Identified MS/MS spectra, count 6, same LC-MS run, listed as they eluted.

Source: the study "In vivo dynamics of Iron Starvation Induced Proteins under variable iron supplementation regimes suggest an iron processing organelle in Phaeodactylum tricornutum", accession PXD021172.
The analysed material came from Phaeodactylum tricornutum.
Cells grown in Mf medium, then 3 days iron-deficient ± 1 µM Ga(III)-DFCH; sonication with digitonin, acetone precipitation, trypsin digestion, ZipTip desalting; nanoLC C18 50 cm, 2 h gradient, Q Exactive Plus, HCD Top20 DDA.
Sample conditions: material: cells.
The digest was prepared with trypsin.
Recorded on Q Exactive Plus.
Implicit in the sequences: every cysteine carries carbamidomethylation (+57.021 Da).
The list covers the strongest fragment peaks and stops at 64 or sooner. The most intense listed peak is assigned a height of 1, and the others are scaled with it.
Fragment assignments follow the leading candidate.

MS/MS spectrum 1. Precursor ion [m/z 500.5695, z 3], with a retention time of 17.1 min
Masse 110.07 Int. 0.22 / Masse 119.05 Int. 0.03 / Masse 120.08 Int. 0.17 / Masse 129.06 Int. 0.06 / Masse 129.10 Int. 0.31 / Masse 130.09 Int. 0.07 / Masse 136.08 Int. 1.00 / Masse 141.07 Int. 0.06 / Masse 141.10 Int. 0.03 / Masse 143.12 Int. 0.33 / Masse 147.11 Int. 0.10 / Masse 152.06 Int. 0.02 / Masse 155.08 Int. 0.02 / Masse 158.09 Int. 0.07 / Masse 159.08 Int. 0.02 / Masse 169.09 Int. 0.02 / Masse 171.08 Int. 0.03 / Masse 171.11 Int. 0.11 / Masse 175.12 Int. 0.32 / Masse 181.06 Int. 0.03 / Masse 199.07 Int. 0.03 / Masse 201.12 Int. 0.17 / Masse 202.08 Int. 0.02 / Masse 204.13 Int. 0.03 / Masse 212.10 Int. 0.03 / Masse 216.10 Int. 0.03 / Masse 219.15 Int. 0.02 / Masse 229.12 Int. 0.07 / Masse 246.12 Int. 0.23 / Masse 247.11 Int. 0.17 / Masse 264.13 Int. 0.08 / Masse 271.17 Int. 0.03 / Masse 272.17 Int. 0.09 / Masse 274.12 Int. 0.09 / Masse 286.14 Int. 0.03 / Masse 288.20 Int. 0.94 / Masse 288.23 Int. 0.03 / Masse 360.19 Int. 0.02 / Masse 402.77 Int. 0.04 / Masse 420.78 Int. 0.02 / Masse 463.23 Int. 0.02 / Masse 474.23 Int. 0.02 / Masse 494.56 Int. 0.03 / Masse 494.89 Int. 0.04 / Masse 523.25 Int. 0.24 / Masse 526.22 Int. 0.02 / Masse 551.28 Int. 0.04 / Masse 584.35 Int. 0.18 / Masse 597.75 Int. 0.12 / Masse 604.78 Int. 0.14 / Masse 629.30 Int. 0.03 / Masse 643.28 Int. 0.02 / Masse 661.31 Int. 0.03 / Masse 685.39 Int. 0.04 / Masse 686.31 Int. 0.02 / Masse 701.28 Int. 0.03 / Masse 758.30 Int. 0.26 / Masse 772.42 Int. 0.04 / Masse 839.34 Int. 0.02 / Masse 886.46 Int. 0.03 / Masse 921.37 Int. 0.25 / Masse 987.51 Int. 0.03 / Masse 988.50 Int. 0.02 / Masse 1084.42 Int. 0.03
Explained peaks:
| m/z | ion |
|---|---|
| 175.12 | y1 +R |
| 288.20 | y2 +I |
| 661.31 | y5 +EED |
| 523.25 | y9++ |
| 604.78 | y10++ +Y |
| 686.31 | y11++ +Y |
| 158.09 | y1-NH3 |
| 271.17 | y2-NH3 |
| 274.12 | b2-H2O |
| 597.75 | b10-H2O++ |
| 264.13 | a2 |
| 494.56 | parent-H2O+++ |
| 201.12 | int DI-CO |
| 229.12 | int DI |
| 136.08 | immonium Y |
| 494.89 | parent-H2O+++ M+1 |
First choice: QYYGGNREEDIR (0.99)
Precursor error: +4.4 ppm; Bonds covered: 6 of 11; Protein: 2-oxoglutarate dehydrogenase, mitochondrial (PTTT1_LOCUS17809, A0A8J9X2L8); Species: Phaeodactylum tricornutum

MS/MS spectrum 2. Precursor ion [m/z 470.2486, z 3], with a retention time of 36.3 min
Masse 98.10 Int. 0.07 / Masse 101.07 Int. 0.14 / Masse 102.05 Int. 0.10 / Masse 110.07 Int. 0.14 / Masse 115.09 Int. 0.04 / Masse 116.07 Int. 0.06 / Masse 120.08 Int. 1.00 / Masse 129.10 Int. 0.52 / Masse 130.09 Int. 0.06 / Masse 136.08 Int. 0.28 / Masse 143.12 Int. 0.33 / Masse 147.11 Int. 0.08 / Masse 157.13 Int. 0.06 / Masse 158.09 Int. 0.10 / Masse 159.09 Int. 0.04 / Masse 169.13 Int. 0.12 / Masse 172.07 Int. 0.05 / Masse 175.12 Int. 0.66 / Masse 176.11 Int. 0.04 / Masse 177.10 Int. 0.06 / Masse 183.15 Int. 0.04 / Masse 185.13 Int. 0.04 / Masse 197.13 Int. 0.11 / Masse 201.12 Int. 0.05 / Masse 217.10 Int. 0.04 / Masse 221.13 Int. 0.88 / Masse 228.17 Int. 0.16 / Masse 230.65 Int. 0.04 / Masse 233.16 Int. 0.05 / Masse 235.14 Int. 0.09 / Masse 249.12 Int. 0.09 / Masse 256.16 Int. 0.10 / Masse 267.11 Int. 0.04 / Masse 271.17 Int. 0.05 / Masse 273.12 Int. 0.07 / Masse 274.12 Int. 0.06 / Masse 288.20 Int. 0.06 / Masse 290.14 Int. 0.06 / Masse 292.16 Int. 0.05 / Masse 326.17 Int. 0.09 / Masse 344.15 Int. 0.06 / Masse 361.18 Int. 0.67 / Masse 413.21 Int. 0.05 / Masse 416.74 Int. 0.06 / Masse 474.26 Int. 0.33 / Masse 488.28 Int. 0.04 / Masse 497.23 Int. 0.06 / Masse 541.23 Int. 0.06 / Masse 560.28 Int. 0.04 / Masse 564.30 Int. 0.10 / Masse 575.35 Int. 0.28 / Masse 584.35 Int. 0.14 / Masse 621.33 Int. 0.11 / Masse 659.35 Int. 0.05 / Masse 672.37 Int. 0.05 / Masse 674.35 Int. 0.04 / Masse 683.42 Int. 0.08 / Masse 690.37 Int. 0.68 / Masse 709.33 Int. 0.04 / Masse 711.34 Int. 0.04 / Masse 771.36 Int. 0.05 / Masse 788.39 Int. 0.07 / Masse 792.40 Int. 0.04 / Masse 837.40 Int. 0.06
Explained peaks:
| m/z | ion |
|---|---|
| 175.12 | y1 +R |
| 290.14 | y2 +D |
| 361.18 | y3 +A |
| 474.26 | y4 +L |
| 621.33 | y5 +F |
| 792.40 | y7 +GN |
| 292.16 | b2 +KY |
| 488.28 | b4 +PV |
| 674.35 | b6 +EG |
| 788.39 | b7 +N |
| 158.09 | y1-NH3 |
| 273.12 | y2-NH3 |
| 344.15 | y3-NH3 |
| 771.36 | b7-NH3 |
| 326.17 | int PVE |
| 497.23 | int PVEGN |
| 102.05 | immonium E |
| 120.08 | immonium F |
| 136.08 | immonium Y |
First choice: KYPVEGNFLADR (0.90)
Precursor error: +6.6 ppm; Bonds covered: 9 of 11; Protein: Uncharacterized protein (PTTT1_LOCUS2354, A0A8J9S1R6); Species: Phaeodactylum tricornutum

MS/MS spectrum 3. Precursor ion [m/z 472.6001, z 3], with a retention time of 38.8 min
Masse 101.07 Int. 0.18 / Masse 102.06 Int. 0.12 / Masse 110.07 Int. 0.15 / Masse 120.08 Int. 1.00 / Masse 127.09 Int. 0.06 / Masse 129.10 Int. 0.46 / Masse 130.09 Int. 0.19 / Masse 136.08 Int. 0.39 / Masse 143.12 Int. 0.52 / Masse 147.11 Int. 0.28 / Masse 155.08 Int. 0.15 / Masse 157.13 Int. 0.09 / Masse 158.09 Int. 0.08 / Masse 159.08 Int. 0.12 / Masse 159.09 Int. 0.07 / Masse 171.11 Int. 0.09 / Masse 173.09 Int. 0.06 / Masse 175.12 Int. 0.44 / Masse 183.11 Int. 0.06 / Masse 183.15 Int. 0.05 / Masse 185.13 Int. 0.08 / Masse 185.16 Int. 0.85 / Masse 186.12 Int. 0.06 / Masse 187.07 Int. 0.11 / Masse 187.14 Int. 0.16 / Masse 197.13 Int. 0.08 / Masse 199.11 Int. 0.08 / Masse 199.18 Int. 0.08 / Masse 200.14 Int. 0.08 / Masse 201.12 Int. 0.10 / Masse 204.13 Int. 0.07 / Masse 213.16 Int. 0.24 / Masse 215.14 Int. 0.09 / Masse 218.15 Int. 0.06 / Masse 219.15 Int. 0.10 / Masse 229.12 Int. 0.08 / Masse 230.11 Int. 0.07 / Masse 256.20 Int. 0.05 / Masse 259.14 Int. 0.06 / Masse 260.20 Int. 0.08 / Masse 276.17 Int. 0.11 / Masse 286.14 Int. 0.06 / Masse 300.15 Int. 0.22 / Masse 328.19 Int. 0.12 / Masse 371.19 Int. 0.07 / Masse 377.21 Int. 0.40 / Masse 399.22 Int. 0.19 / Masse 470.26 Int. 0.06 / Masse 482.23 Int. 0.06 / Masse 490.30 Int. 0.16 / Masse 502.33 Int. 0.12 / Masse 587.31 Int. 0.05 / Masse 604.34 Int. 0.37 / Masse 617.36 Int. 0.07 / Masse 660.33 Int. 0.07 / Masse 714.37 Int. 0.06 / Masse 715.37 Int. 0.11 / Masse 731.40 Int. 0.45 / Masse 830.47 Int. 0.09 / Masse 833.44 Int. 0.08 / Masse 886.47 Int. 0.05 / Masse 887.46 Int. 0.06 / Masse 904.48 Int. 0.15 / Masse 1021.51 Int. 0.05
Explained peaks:
| m/z | ion |
|---|---|
| 175.12 | y1 +R |
| 276.17 | y2 +T |
| 377.21 | y3 +T |
| 490.30 | y4 +I |
| 604.34 | y5 +N |
| 833.44 | y7 +TQ |
| 904.48 | y8 +A |
| 213.16 | b2 +VI |
| 328.19 | b3 +D |
| 399.22 | b4 +A |
| 158.09 | y1-NH3 |
| 259.14 | y2-NH3 |
| 587.31 | y5-NH3 |
| 715.37 | y6-NH3 |
| 886.47 | y8-H2O |
| 887.46 | y8-NH3 |
| 185.16 | a2 |
| 300.15 | int IDA |
| 371.19 | int DAIA |
| 101.07 | immonium Q |
First choice: VIDAIATQNITTR (0.99)
Precursor error: +0.3 ppm; Bonds covered: 10 of 12; Protein: Annexin (PTTT1_LOCUS43876, A0A8J9TVY7); Species: Phaeodactylum tricornutum

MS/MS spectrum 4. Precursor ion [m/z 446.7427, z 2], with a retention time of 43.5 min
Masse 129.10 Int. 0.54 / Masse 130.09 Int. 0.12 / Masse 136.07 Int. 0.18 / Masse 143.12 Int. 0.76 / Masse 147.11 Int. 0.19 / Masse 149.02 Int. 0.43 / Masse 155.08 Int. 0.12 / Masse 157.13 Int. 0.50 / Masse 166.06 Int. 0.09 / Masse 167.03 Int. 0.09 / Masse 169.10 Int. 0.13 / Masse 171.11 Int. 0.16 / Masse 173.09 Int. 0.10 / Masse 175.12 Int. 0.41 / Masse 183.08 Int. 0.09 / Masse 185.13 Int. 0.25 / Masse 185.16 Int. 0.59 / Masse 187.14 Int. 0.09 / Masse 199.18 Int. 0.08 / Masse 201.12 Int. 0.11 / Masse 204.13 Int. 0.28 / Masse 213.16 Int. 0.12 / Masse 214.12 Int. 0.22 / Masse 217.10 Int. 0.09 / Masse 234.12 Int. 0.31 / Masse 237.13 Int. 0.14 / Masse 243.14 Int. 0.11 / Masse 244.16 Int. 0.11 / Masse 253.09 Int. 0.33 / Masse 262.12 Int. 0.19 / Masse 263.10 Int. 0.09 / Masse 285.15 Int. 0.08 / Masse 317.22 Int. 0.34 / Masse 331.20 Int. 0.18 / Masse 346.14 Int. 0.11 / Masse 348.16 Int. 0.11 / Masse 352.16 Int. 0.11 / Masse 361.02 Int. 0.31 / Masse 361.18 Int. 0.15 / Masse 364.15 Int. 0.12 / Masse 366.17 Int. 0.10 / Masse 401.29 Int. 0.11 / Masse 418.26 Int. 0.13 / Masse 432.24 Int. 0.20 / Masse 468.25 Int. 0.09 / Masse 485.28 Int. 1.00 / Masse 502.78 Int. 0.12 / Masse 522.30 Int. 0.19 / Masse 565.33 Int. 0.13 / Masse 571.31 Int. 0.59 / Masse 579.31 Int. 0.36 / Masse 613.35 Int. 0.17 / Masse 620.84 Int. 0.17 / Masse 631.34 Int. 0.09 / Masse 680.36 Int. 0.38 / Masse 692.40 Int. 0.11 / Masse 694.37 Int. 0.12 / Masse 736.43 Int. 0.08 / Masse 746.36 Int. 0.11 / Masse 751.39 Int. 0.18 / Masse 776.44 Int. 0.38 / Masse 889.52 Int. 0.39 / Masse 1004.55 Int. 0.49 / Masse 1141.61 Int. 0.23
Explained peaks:
| m/z | ion |
|---|---|
| 147.11 | y1 +K |
| 317.22 | y3 +GI |
| 432.24 | y4 +D |
| 579.31 | y5 +F |
| 692.40 | y6 +L |
| 746.36 | b7 |
| 129.10 | y1-H2O |
| 130.09 | y1-NH3 |
| 183.08 | b2-H2O |
| 173.09 | a2 |
First choice: EALFDGIK (0.90)
Precursor error: +0.7 ppm; Bonds covered: 5 of 7; Protein: Uncharacterized protein (PHATRDRAFT_49377, B7GAE3); Species: Phaeodactylum tricornutum

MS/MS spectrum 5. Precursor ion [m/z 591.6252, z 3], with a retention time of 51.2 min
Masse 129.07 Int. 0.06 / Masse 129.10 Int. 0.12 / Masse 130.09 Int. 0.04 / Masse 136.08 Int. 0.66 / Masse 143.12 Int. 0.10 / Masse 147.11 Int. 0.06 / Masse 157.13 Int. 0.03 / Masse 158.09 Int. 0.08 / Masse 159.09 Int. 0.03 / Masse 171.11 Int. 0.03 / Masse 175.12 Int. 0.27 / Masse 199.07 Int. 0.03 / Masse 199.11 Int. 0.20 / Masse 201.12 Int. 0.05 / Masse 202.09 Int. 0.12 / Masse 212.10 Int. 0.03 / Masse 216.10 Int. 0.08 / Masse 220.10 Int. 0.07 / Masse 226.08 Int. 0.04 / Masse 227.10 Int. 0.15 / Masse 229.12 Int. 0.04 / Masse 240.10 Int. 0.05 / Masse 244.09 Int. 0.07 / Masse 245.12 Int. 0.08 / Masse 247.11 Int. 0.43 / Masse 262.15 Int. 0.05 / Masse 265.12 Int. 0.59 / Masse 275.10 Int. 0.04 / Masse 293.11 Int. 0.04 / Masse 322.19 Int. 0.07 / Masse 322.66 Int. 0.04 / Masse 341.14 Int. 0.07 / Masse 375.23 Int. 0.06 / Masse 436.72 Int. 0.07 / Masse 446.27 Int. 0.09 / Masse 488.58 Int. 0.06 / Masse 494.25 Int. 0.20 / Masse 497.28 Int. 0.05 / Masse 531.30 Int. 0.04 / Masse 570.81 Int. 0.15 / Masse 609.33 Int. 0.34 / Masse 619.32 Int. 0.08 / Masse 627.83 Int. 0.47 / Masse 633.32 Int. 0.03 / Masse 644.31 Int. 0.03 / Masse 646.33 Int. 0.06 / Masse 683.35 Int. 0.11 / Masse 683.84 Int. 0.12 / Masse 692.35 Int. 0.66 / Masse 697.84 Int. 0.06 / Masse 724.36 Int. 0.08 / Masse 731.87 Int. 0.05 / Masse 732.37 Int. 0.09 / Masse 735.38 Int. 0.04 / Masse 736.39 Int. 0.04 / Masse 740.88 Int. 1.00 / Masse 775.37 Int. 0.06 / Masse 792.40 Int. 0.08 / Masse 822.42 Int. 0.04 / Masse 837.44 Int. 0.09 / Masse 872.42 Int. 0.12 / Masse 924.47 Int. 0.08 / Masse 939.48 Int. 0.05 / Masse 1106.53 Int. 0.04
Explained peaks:
| m/z | ion |
|---|---|
| 175.12 | y1 +R |
| 262.15 | y2 +S |
| 375.23 | y3 +L |
| 446.27 | y4 +A |
| 609.33 | y5 +Y |
| 724.36 | y6 +D |
| 837.44 | y7 +L |
| 497.28 | y8++ +R |
| 570.81 | y9++ +F |
| 627.83 | y10++ +N |
| 692.35 | y11++ +E |
| 740.88 | y12++ +P |
| 494.25 | y12+++ |
| 293.11 | b2 +EY |
| 158.09 | y1-NH3 |
| 245.12 | y2-NH3 |
| 619.32 | y10-NH3++ |
| 683.35 | y11-H2O++ |
| 683.84 | y11-NH3++ |
| 731.87 | y12-H2O++ |
| 732.37 | y12-NH3++ |
| 275.10 | b2-H2O |
| 265.12 | a2 |
| 199.11 | int PE-CO |
| 201.12 | int LS |
| 216.10 | int EN-CO |
| 226.08 | int EN-H2O |
| 227.10 | int PE |
| 229.12 | int LD |
| 244.09 | int EN |
| 341.14 | int PEN |
| 531.30 | int NFRL |
| 644.31 | int PENFR |
| 136.08 | immonium Y |
First choice: EYPENFRLDYALSR (0.99)
Precursor error: +0.5 ppm; Bonds covered: 12 of 13; Protein: ferredoxin--NADP(+) reductase (PHATRDRAFT_23717, B7GCT8); Species: Phaeodactylum tricornutum

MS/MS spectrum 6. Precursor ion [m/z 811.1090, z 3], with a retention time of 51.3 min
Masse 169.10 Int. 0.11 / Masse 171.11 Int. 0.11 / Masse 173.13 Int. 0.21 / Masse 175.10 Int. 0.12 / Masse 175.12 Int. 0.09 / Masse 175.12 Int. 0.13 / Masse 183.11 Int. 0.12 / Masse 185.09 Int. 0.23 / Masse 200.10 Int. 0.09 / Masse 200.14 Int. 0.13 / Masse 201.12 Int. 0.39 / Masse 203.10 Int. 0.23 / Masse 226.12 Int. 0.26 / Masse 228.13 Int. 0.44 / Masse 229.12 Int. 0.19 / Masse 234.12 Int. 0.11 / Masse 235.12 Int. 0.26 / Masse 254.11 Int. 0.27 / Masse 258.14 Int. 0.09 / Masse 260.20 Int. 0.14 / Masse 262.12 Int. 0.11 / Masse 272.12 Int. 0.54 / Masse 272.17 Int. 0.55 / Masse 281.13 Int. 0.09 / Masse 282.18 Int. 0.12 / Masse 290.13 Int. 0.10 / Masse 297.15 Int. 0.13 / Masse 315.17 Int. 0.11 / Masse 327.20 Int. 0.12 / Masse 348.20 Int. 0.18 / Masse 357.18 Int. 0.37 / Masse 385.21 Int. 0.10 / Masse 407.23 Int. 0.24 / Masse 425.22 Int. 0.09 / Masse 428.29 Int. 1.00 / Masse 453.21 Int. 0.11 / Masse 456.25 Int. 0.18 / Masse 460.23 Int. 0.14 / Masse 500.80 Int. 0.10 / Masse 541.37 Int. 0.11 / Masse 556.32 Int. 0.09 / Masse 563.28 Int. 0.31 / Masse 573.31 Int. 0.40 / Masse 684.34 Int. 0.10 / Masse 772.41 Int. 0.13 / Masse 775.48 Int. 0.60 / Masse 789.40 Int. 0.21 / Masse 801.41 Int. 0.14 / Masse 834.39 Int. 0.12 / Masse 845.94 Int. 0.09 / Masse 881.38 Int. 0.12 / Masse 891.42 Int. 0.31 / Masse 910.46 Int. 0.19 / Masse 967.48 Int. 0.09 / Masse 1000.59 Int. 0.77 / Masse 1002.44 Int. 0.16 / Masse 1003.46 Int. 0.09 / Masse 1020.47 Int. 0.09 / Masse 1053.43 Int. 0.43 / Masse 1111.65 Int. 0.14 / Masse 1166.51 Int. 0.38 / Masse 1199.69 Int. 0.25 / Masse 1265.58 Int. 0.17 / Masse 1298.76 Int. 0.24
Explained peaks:
| m/z | ion |
|---|---|
| 260.20 | y2 +LK |
| 428.29 | y4 +PA |
| 541.37 | y5 +I |
| 775.48 | y7 +PH |
| 1000.59 | y9 +PQ |
| 500.80 | y9++ |
| 1199.69 | y11 +AQ |
| 1298.76 | y12 +V |
| 203.10 | b2 +TT |
| 290.13 | b3 +S |
| 1020.47 | b10 |
| 556.32 | y10-NH3++ |
| 185.09 | b2-H2O |
| 272.12 | b3-H2O |
| 385.21 | b4-H2O |
| 1003.46 | b10-NH3 |
| 175.10 | a2 |
| 282.18 | int IPA |
| 297.15 | int AQP |
| 315.17 | int SIN |
| 348.20 | int PHI |
| 425.22 | int AQPQ |
| 460.23 | int PQPH |
| 573.31 | int PQPHI |
First choice: TTSINFQGNGIVAQPQPHIPALK (0.90)
Precursor error: +1.3 ppm; Bonds covered: 10 of 22; Protein: Uncharacterized protein (PTTT1_LOCUS16480, A0A8J9X5H4); Species: Phaeodactylum tricornutum